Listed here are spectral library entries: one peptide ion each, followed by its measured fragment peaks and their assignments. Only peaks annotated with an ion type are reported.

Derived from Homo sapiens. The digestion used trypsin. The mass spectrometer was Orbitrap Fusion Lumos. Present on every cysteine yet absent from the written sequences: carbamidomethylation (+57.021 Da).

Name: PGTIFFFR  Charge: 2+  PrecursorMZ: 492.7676
120.080	29	F immonium
127.086	10	a2
155.081	27	b2
159.076	5	int GT
175.118	24	y1
238.117	10	b3-18
256.128	29	b3
267.150	5	int FF-28
295.146	4	int FF
305.159	7	y2-17
322.188	7	y2
351.202	8	b4-18
452.225	6	y3-17
469.254	18	y3
483.763	14	precursor-18^2
616.323	69	y4
729.407	32	y5
830.454	37	y6
869.465	13	y7-18
887.476	100	y7
Confidence: 99%